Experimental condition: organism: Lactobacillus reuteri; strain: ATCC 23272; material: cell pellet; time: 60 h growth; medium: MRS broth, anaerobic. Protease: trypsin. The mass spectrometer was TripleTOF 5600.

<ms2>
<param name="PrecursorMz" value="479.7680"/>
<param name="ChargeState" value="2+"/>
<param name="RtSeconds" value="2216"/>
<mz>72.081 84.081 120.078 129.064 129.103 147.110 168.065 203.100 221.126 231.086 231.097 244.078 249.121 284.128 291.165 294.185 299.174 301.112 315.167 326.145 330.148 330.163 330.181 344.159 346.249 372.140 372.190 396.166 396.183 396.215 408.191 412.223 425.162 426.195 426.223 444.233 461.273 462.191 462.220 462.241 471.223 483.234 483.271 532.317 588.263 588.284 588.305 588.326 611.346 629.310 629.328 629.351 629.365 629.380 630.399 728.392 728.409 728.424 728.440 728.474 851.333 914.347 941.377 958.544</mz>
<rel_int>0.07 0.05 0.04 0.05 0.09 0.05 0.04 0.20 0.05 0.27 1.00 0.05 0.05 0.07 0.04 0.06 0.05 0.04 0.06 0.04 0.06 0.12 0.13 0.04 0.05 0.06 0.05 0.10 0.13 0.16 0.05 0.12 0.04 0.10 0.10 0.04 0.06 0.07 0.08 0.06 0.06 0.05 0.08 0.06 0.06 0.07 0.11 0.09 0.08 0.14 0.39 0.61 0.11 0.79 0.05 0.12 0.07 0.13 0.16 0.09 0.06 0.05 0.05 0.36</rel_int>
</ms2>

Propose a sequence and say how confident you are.
TEVPADKAK
Estimated probability: 99%

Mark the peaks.
| m/z | ion |
|---|---|
| 147.110 | y(1) |
| 346.249 | y(3) |
| 461.273 | y(4) |
| 532.317 | y(5) |
| 629.365 | y(6) |
| 728.424 | y(7) |
| 231.097 | b(2) |
| 330.163 | b(3) |
| 129.103 | y(1)-18 |
| 444.233 | y(4)-17 |
| 611.346 | y(6)-18 |
| 203.100 | a(2) |
| 284.128 | int PAD |
| 315.167 | int ADK |
| 412.223 | int PADK |
| 72.081 | imm V |
| 84.081 | imm K-17 |

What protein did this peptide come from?
Probable transcriptional regulatory protein Lreu_0552 (Lreu_0552, A5VIZ6, Limosilactobacillus reuteri), residues 208 to 216.

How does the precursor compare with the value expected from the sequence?
Expected m/z 479.7638; deviation +8.7 ppm.